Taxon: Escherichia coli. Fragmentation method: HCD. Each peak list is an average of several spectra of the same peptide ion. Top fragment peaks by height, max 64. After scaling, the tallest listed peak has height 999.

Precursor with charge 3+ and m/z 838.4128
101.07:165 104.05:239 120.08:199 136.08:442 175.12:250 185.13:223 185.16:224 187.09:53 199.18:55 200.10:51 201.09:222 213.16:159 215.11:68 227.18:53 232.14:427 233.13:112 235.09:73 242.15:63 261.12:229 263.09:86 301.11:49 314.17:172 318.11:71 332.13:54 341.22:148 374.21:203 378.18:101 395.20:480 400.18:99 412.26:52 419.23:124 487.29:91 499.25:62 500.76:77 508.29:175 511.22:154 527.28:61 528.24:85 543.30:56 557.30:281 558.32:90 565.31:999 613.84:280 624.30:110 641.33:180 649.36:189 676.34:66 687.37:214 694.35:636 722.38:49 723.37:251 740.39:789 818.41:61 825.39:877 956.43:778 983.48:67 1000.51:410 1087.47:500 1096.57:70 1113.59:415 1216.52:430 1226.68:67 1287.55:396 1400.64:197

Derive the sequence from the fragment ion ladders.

Precursor neutral mass is 2512.217 Da (m/z 838.4128, charge state 3+).

y series (read from the C-terminus; start 19.018, water plus a proton):
y1 175.12: +156.10 = R
y2 232.14: +57.02 = G
y3 395.20: +163.06 = Y
y4 508.29: +113.09 = L/I
y5 565.31: +57.02 = G
y6 694.35: +129.04 = E
y7 825.39: +131.04 = M
y8 956.43: +131.04 = M
y9 1087.47: +131.04 = M
y10 1216.52: +129.05 = E
y11 1287.55: +71.03 = A
y12 1400.64: +113.09 = L/I
How far from the last y ion to MH+? 1112.58 = a gap that this step does not resolve

b ions in order from the N-terminus, measured from a proton (1.007):
b2 213.16: +212.15 = a gap (could be L/I + V, in either order)
b3 341.22: +128.06 = Q
b4 412.26: +71.04 = A
b5 527.28: +115.02 = D
b6 641.33: +114.05 = N
b7 740.39: +99.06 = V
b9 1000.51: +260.12 = a gap (could be L/I + M(+15.99), or P + Y, in either order)
b10 1113.59: +113.08 = L/I
b11 1226.68: +113.09 = L/I

These steps get as far as (212.15 Da)QADNV(260.12 Da)LLAEMMMEGLYGR, leaving the gaps open. L stands for leucine or isoleucine, which have the same mass.

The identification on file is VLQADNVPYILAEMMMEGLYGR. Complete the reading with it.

The gap of 212.15 is VL, calculated 212.152.
The gap of 260.12 is PY, calculated 260.116.
Total: 2512.216 Da calculated, 2512.217 Da from the precursor.

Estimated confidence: secure, 99%
Fragment ions: immonium Q (101.07), immonium M (104.05), immonium Y (136.08), y1 (175.12), int. LA (185.13), a2 (185.16), int. IL-CO (199.18), int. QA (200.10), int. AE (201.09), b2 (213.16), y2-NH3 (215.11), int. IL (227.18), y2 (232.14), int. PY-CO (233.13), int. MM-CO (235.09), int. LQ (242.15), int. PY (261.12), int. MM (263.09), int. ADN (301.11), int. LAE (314.17), int. MEG (318.11), int. AEM (332.13), b3 (341.22), int. PYI (374.21), y3-NH3 (378.18), y3 (395.20), int. ADNV (400.18), b4 (412.26), int. PYIL (487.29), y4 (508.29), b5 (527.28), int. PYILA (558.32), y5 (565.31), b6-NH3 (624.30), b6 (641.33), y6-H2O (676.34), int. PYILAE (687.37), y6 (694.35), b7-H2O (722.38), b7-NH3 (723.37), b7 (740.39), y7 (825.39), y8 (956.43), b9-NH3 (983.48), b9 (1000.51), y9 (1087.47), b10-NH3 (1096.57), b10 (1113.59), y10 (1216.52), b11 (1226.68), y11 (1287.55), y12 (1400.64)